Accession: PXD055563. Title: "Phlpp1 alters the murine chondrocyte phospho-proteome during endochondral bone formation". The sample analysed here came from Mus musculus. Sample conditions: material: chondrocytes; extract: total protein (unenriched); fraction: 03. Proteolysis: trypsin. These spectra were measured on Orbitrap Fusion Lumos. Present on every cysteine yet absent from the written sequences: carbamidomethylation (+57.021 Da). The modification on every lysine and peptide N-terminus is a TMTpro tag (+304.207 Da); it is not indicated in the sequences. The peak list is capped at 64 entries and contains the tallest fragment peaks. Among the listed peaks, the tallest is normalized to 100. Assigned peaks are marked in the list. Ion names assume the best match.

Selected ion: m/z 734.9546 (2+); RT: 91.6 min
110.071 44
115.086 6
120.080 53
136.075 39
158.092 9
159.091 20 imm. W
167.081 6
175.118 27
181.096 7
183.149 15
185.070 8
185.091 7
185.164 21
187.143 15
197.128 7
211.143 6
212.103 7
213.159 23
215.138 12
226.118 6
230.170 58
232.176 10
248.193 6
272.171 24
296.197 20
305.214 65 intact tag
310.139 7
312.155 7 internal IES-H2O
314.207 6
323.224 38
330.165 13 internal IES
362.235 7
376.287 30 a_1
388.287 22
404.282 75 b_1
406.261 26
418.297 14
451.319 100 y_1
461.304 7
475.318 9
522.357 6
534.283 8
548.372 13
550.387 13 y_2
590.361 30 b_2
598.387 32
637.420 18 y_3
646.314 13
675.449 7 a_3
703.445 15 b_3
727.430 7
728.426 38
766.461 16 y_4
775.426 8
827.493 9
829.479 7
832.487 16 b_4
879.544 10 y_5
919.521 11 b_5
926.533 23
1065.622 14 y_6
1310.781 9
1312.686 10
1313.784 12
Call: VWIESVK
Confidence in the match: 99%
Error: +0.0 ppm; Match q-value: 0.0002; From protein: DNA polymerase alpha catalytic subunit (Pola1, P33609); Species: Mus musculus; Residues the ladder does not order: none